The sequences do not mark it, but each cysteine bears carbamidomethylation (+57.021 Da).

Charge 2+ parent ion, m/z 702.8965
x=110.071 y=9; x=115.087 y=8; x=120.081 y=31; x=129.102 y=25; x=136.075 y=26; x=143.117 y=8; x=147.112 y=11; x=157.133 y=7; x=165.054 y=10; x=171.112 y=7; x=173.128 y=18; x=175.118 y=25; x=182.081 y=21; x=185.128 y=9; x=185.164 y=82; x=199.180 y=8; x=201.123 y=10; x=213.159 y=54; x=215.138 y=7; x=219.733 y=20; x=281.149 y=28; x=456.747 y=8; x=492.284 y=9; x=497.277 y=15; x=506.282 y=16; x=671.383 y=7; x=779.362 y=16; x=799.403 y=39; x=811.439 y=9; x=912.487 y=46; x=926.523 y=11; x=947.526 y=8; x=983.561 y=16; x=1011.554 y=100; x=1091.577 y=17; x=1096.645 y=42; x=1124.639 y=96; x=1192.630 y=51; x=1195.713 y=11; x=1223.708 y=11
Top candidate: LVTGSGRPTAALVY
Confidence in the match: very high, 99%
Modifications: none; Theoretical neutral mass: 1403.7773 Da; Mass error: +0.8 ppm; Matched intensity: 66%; Observed mass: 1403.778 Da; Peptide ends: one end was not made by the enzyme
Fragment matches: Imm-Y (136.075), int. AL-CO (157.133), int. VT-CO (173.128), y1 (182.081), int. AL (185.128), a2 (185.164), int. VT (201.123), b2 (213.159), y2 (281.149), b11^2+ (506.282), b7 (671.383), y9 (947.526), a11 (983.561), b11 (1011.554), y11 (1091.577), a12 (1096.645), b12 (1124.639), y12 (1192.630), a13 (1195.713), b13 (1223.708)

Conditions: Proteins were subjected to digestion with trypsin.